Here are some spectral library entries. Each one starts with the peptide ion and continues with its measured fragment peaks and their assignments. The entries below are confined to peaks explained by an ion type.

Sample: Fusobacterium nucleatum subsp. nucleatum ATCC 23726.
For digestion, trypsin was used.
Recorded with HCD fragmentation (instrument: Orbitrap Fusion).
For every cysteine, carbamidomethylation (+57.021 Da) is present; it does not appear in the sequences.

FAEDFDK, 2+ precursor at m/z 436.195
#1 MZ = 120.08 height = 999 ann = imm F
#2 MZ = 129.10 height = 164 ann = y1-H2O
#3 MZ = 130.09 height = 80 ann = y1-NH3
#4 MZ = 147.11 height = 122 ann = y1
#5 MZ = 173.09 height = 32 ann = internal-AE-CO
#6 MZ = 191.12 height = 131 ann = a2
#7 MZ = 201.09 height = 42 ann = internal-AE
#8 MZ = 219.11 height = 31 ann = b2
#9 MZ = 227.07 height = 22 ann = internal-ED-H2O
#10 MZ = 235.11 height = 65 ann = internal-DF-CO
#11 MZ = 244.13 height = 39 ann = y2-H2O
#12 MZ = 245.08 height = 42 ann = internal-ED
#13 MZ = 262.14 height = 130 ann = y2
#14 MZ = 263.10 height = 51 ann = internal-DF
#15 MZ = 316.11 height = 73 ann = internal-AED
#16 MZ = 409.21 height = 80 ann = y3
#17 MZ = 524.24 height = 48 ann = y4
#18 MZ = 635.27 height = 23 ann = y5-H2O
#19 MZ = 653.28 height = 29 ann = y5
#20 MZ = 724.32 height = 43 ann = y6
Match confidence: 0.99

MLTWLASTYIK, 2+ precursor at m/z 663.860
#1 MZ = 129.10 height = 480 ann = y1-H2O
#2 MZ = 130.09 height = 174 ann = y1-NH3
#3 MZ = 136.08 height = 207 ann = imm Y
#4 MZ = 147.11 height = 281 ann = y1
#5 MZ = 159.09 height = 204 ann = imm W
#6 MZ = 215.14 height = 104 ann = internal-LT
#7 MZ = 217.14 height = 999 ann = a2
#8 MZ = 245.13 height = 322 ann = b2
#9 MZ = 260.14 height = 237 ann = internal-TW-CO
#10 MZ = 260.20 height = 254 ann = y2
#11 MZ = 288.13 height = 277 ann = internal-TW
#12 MZ = 328.17 height = 104 ann = b3-H2O
#13 MZ = 346.18 height = 157 ann = b3
#14 MZ = 401.22 height = 110 ann = internal-LTW
#15 MZ = 423.19 height = 75 ann = internal-ASTY
#16 MZ = 423.26 height = 128 ann = y3
#17 MZ = 524.31 height = 105 ann = y4
#18 MZ = 611.34 height = 176 ann = y5
#19 MZ = 682.38 height = 394 ann = y6
#20 MZ = 795.46 height = 441 ann = y7
#21 MZ = 981.54 height = 163 ann = y8
#22 MZ = 1082.59 height = 184 ann = y9
Match confidence: 0.99